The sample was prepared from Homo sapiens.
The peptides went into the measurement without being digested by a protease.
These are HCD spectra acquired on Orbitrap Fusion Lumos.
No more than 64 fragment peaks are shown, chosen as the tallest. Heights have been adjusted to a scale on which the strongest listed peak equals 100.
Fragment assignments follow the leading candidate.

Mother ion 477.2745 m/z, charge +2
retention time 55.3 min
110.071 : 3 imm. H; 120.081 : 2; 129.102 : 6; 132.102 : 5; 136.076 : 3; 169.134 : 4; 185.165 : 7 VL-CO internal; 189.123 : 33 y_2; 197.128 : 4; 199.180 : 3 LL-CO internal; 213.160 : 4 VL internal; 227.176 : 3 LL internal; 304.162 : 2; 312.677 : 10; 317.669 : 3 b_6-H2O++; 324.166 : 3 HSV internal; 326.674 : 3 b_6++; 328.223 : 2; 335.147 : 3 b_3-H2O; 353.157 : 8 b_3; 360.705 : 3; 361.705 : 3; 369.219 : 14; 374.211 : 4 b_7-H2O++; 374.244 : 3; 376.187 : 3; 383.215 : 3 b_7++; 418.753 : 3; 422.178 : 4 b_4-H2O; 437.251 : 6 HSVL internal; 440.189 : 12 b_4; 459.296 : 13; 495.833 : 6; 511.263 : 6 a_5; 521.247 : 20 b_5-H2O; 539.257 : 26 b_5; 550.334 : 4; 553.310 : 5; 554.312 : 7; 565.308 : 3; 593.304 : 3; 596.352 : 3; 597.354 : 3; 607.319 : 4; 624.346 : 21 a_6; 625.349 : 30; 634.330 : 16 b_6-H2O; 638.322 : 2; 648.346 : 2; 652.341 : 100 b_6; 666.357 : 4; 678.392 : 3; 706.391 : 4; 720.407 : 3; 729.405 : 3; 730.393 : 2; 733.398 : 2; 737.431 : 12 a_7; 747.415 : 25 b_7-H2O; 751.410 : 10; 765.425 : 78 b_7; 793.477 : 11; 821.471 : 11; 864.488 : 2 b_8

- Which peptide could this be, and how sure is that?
  SQHSVLLVA
Confidence: very strong, 99%

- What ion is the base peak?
  For m/z 652.341, the assignment is b_6: the first 6 residues (SQHSVL), charge 1+.

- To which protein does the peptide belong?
  Ubiquitin-conjugating enzyme E2 variant 3 (UEVLD, Q8IX04), residues 284 to 292.

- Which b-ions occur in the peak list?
  b3, b4, b5, b6, b7 and b8.